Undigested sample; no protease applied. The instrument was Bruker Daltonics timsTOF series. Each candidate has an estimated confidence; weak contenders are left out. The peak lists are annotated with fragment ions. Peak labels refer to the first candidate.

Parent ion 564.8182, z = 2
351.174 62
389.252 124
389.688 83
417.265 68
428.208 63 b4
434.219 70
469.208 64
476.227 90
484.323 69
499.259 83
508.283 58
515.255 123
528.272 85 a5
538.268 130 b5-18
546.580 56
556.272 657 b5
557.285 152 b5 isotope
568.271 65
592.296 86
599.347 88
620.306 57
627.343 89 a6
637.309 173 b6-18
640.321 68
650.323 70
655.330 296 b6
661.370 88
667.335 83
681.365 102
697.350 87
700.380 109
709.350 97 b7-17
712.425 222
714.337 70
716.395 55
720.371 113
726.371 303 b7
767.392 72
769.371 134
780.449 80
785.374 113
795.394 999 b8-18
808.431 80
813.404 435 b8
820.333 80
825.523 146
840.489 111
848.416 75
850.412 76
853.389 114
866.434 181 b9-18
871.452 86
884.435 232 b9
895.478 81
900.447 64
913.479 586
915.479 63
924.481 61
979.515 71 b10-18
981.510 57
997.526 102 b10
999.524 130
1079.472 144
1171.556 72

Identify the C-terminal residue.
L/I (leucine or isoleucine).

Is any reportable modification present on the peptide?
No, none.

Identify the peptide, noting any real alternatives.
QEVAQVASAIL
Probability correct: 99%
Probable co-eluting peptide: KAFKWFSTL, 2+, precursor 564.31. Ions: 661.370 b5, 808.431 b6, 895.478 b7, 999.524 y8